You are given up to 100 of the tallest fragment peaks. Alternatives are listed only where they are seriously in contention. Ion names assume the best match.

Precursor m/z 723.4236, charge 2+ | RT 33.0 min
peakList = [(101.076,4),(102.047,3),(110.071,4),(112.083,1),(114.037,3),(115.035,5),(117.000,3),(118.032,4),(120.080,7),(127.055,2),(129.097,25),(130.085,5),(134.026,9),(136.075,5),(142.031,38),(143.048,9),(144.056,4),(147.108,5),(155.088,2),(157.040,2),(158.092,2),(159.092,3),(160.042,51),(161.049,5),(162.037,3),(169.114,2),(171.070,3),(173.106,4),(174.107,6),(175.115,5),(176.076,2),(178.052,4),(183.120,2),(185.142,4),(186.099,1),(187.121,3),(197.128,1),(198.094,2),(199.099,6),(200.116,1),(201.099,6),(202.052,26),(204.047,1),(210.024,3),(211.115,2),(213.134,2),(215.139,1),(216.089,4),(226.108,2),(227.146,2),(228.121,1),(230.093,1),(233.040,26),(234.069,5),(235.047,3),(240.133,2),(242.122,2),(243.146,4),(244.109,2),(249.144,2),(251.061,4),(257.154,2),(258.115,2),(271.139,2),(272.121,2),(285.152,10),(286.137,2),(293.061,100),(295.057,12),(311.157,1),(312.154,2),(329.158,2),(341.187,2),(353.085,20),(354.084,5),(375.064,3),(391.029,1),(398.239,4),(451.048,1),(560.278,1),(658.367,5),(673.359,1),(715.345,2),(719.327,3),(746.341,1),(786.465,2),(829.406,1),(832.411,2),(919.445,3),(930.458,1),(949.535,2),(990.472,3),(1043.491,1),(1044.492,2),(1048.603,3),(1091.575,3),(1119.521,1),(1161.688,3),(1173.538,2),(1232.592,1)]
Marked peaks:
130.085 → y1-17
136.075 → imm(Y)
285.152 → b2
398.239 → b3
658.367 → y6
786.465 → y7
949.535 → y8
1048.603 → y9
1161.688 → y10
Best hit: [+57.0215]-VQIVYKPVDLSK
Probability correct: 0.30
Not ruled out: something else (confidence 0.70)

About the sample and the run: Species sampled: Mus musculus. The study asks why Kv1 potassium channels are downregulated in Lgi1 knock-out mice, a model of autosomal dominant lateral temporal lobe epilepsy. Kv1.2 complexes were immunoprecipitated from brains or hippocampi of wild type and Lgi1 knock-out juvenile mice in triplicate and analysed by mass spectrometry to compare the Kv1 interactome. Recorded for this sample: extract: anti-Kv1.2 immunoprecipitate (CHAPS-solubilised). Proteolysis was carried out with trypsin. Instrument used: Q Exactive.